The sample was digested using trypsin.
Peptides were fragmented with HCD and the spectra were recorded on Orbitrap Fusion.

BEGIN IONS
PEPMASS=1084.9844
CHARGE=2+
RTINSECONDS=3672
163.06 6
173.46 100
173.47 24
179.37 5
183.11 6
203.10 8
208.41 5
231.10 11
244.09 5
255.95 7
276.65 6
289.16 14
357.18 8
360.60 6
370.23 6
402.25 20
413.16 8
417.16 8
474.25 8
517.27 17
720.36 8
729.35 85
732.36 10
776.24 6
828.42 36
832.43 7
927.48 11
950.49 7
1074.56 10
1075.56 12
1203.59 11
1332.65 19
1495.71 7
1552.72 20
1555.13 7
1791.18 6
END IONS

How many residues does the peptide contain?
The peptide has 20 residues.

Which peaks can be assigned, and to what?
289.16: y3 +GGR, 402.25: y4 +I, 517.27: y5 +D, 729.35: y7 +PD, 828.42: y8 +V, 927.48: y9 +V, 1074.56: y10 +F, 1203.59: y11 +E, 1332.65: y12 +E, 1495.71: y13 +Y, 1552.72: y14 +G, 231.10: b2 +TE, 417.16: b4 +AD, 203.10: a2

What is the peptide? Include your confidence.
TEADAEGYEEFVVPDDIGGR
Conf.: near certain

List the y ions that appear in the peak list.
y3, y4, y5, y7, y8, y9, y10, y11, y12, y13 and y14.

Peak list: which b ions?
b2 and b4.

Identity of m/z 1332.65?
The annotation at m/z 1332.65 is y12, which stands for the last 12 residues (EEFVVPDDIGGR), charge 1+.

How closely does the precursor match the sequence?
Against the calculated m/z of 1084.9846, the error is -0.1 ppm.